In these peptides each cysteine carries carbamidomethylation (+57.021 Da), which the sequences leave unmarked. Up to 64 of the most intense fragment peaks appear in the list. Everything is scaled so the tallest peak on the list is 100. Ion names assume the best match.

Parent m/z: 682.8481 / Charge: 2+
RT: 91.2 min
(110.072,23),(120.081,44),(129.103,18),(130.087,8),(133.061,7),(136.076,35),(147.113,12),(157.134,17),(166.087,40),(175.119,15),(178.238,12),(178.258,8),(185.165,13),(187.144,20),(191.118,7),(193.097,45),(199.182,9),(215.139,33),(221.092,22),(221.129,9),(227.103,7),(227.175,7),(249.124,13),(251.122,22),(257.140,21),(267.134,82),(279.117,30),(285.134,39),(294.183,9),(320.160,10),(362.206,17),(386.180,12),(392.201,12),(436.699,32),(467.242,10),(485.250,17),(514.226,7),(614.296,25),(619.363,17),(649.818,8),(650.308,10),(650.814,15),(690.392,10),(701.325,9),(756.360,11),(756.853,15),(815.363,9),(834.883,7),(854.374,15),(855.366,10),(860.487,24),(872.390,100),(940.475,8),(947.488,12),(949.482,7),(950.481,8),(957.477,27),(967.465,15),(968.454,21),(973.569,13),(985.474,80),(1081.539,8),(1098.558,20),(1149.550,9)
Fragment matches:
imm H: 110.07
imm F: 120.08
y1: 166.09
internal LT-CO: 187.14
internal LL-CO: 199.18
internal LT: 215.14
internal LL: 227.18
y2-H2O: 249.12
a2: 257.14
y2: 267.13
b2: 285.13
y3-H2O: 362.21
b3: 386.18
b8++: 436.70
b4-H2O: 467.24
b4: 485.25
b5: 614.30
b6: 701.33
b7: 815.36
b8-H2O: 854.37
b8-NH3: 855.37
b8: 872.39
a9: 957.48
b9-H2O: 967.47
b9-NH3: 968.45
b9: 985.47
b10-NH3: 1081.54
b10: 1098.56
Possible identities:
* HFTVESNGLLTF: 99%
Modifications: none
Elemental formula: C63H93N15O19
Monoisotopic mass: 1363.6772 Da
Precursor mass error: +3.2 ppm
Intensity explained: 60%
Backbone bonds with an ion: 10 of 11
Precursor neutral mass: 1363.682 Da
Peptide ends: one end was not made by the enzyme
Stretches of unproven order: H1-F2

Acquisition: The sample derives from Moorella thermoacetica ATCC 39073. The sample: strain: ATCC 39073. Proteolysis: trypsin. Mass spectrometer Orbitrap Fusion Lumos, fragmentation HCD.